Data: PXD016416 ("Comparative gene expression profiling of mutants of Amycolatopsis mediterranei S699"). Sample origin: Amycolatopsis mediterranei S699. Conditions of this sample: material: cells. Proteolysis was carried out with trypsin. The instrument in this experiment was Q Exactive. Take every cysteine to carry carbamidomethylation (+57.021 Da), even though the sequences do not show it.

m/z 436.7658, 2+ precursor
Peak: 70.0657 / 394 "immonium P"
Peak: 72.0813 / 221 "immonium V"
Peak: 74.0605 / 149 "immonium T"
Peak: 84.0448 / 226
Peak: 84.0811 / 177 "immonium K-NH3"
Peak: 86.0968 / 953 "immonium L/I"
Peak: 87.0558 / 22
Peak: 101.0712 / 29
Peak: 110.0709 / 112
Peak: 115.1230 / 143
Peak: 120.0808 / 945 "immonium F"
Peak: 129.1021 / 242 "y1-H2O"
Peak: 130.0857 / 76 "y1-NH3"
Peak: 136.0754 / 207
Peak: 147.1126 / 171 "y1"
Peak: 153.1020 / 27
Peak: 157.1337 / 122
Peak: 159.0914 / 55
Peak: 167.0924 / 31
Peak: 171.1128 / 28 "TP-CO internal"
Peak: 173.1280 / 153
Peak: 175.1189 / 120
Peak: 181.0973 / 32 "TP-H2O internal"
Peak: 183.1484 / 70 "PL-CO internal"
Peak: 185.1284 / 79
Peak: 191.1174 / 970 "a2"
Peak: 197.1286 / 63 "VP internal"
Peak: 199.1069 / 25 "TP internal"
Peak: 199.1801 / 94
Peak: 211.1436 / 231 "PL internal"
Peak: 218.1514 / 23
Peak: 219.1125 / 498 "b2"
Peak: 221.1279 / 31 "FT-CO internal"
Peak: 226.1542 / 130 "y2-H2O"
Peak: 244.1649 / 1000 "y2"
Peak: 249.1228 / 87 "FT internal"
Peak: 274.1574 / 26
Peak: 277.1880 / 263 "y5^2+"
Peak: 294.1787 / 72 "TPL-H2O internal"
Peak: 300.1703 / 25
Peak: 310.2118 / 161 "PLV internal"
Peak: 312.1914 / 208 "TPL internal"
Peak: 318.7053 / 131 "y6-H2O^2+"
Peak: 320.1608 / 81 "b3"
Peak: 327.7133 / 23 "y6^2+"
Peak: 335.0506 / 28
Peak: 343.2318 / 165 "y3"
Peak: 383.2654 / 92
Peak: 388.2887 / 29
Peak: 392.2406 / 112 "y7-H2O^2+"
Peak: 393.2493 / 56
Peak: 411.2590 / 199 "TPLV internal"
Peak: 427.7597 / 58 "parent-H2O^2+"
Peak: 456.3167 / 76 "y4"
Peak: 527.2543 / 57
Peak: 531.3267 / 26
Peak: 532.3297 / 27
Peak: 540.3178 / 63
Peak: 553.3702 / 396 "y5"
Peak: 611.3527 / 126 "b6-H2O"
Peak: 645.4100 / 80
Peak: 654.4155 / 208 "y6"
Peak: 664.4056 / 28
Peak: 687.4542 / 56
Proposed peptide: AFTPLVPK
Certainty: firm, 99%
Molecular formula: C43H69N9O10
Monoisotopic mass: 871.5167 Da
Mass error: +0.4 ppm
Share of listed intensity explained: 81%
From protein: ROK family transcriptional regulator (RAM_15180, A0A9R0NVP1)
Position in protein: 357-364
Organism: Amycolatopsis mediterranei
Measured neutral mass: 871.517 Da